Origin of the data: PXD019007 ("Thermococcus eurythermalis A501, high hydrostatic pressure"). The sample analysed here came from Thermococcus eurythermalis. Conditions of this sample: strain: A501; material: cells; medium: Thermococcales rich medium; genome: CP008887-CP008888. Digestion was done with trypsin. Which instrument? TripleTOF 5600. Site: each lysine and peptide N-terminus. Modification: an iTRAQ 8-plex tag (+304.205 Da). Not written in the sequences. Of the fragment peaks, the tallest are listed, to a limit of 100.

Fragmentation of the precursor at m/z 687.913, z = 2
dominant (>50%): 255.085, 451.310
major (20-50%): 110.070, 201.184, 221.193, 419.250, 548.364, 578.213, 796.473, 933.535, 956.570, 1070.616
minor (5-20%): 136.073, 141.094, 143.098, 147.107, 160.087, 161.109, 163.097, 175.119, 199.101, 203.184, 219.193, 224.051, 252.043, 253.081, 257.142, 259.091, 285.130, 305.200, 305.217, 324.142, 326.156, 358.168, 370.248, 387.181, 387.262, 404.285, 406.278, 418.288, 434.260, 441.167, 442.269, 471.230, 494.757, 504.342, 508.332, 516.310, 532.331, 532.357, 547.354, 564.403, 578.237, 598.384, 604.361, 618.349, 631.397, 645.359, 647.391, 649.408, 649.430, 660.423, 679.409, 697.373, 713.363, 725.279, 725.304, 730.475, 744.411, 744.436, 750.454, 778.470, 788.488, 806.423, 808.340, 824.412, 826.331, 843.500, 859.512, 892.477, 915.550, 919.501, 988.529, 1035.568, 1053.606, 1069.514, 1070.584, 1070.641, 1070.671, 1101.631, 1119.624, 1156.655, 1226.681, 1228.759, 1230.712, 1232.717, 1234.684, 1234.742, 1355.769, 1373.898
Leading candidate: NIVVEELVR
Estimated confidence: good
Formula: C54[13C]7H107N16[15N]O18 | Calculated monoisotopic mass: 1373.8185 Da | Bond coverage: 8 of 8 | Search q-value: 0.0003 | Protein match: S-adenosylmethionine synthase (mat, A0A097QVW5) | Position in protein: 7-15 | Species: Thermococcus eurythermalis | Measured neutral mass: 1373.811 Da
Interpreted peaks: y1 = 175.12 | y3 = 387.26 | y4 = 516.31 | y5 = 645.36 | y6 = 744.44 | y7 = 843.50 | y8 = 956.57 | b1 = 419.25 | b2 = 532.33 | b3 = 631.40 | b4 = 730.48 | b5 = 859.51 | b7 = 1101.63 | y3-NH3 = 370.25 | a2 = 504.34 | prec-NH3^2+ = 679.41